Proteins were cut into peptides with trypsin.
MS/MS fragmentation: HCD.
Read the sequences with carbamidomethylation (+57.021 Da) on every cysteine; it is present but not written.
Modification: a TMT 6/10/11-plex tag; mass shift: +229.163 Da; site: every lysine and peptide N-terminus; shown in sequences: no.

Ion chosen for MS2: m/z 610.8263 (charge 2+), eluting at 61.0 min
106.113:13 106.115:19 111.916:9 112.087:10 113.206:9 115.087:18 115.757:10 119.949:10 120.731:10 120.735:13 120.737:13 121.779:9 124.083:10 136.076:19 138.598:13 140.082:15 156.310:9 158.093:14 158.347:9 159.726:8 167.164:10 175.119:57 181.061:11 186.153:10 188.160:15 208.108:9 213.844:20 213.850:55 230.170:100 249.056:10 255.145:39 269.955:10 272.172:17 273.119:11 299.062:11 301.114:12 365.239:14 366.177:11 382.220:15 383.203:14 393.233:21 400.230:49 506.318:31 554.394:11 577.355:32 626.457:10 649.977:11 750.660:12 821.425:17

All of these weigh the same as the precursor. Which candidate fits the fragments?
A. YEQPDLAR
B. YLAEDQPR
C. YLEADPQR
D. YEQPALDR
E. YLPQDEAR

Candidate B: YLAEDQPR. The b and y ions that match come to 2 for A, 7 for B, 5 for C, 2 for D and 3 for E.

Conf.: 0.99
Fragment ions: {"y1": 175.119, "y2": 272.172, "y3": 400.230, "b1": 393.233, "b2": 506.318, "b3": 577.355, "b5": 821.425, "y1-NH3": 158.093, "y2-NH3": 255.145, "y3-H2O": 382.220, "y3-NH3": 383.203, "a1": 365.239, "imm. R-NH3": 112.087, "imm. Y": 136.076, "tag ion": 230.170}